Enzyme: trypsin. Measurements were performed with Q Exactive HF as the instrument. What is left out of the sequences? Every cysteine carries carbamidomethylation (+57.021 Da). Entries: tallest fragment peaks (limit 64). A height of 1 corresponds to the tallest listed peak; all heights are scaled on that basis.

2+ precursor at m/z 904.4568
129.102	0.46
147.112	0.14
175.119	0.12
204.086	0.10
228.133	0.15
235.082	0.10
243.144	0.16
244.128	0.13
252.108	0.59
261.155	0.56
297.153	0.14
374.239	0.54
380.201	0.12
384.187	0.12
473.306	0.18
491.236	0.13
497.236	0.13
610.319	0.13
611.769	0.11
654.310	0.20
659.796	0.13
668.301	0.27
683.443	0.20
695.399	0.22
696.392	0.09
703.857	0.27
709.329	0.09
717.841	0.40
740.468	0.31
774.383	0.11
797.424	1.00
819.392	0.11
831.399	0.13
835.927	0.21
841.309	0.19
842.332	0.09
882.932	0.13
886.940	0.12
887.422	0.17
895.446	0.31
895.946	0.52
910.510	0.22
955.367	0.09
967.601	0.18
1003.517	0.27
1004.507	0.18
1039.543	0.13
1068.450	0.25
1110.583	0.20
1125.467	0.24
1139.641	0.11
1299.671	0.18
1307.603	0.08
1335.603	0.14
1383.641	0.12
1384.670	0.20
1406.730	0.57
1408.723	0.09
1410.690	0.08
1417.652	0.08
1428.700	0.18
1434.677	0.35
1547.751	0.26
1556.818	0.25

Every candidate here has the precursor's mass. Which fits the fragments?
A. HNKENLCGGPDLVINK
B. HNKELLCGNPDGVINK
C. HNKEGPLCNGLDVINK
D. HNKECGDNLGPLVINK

The peptide is HNKECGDNLGPLVINK (D).

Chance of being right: 99%
What each peak is: y1 147.112 | y2 261.155 | y3 374.239 | y4 473.306 | y6 683.443 | y7 740.468 | y9 967.601 | y11 1139.641 | y12 1299.671 | y13 1428.700 | y14 1556.818 | y15^2 835.927 | b2 252.108 | b3 380.201 | b7 841.309 | b8 955.367 | b9 1068.450 | b10 1125.467 | b11^2 611.769 | b12 1335.603 | b12^2 668.301 | b13 1434.677 | b13^2 717.841 | b14 1547.751 | b14^2 774.383 | b15^2 831.399 | y1-H2O 129.102 | y2-H2O 243.144 | y2-NH3 244.128 | y13-H2O 1410.690 | b2-NH3 235.082 | b4-H2O 491.236 | b12-NH3^2 659.796 | b13-NH3 1417.652 | b13-NH3^2 709.329 | p-H2O^2 895.446 | p-NH3^2 895.946 | int. NL 228.133